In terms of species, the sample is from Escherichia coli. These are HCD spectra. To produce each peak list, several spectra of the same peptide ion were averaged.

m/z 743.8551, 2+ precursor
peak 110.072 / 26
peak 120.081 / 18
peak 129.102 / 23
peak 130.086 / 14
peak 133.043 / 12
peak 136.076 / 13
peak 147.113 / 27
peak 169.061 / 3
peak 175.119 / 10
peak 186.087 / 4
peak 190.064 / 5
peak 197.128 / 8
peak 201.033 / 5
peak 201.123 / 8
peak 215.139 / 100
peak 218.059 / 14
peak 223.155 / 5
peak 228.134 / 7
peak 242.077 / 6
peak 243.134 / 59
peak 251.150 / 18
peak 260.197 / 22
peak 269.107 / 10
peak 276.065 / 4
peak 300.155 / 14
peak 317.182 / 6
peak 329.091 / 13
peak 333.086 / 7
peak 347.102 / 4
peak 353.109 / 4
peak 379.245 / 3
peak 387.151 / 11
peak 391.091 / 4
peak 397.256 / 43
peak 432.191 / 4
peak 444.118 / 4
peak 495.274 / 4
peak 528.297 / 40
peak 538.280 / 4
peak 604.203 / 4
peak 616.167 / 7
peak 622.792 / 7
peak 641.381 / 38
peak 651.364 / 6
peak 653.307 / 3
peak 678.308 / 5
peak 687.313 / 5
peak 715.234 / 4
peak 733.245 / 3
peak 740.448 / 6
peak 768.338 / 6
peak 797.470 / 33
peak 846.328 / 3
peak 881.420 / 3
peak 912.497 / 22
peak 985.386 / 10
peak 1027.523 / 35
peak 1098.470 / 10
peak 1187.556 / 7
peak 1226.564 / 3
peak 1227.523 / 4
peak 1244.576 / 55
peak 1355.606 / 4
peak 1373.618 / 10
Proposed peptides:
1. IEGC(+57.02)DDGVIMHLK 99%
Modified residues: carbamidomethylation on C4; Formula: C62H103N17O21S2; Source protein: Soluble pyridine nucleotide transhydrogenase (sthA, P27306); Position in protein: 243-255; Species: Escherichia coli
Fragment ions: imm. H (110.072); y1-18 (129.102); y1-17 (130.086); imm. C(cam) (133.043); y1 (147.113); internal GC(+57.02)-28 (190.064); a2 (215.139); internal GC(+57.02) (218.059); internal HL-28 (223.155); b2 (243.134); internal HL (251.150); y2 (260.197); internal MH (269.107); internal C(+57.02)D (276.065); b3 (300.155); internal EGC(+57.02)-18 (329.091); internal GC(+57.02)D (333.086); internal EGC(+57.02) (347.102); y3-18 (379.245); internal DDGV (387.151); internal C(+57.02)DD (391.091); y3 (397.256); internal IMHL (495.274); y4 (528.297); y11^2+ (622.792); y5 (641.381); y12-18^2+ (678.308); y12^2+ (687.313); y6 (740.448); y7 (797.470); b8 (846.328); y8 (912.497); y9 (1027.523); y10 (1187.556); y11-18 (1226.564); b11 (1227.523); y11 (1244.576); y12-18 (1355.606); y12 (1373.618)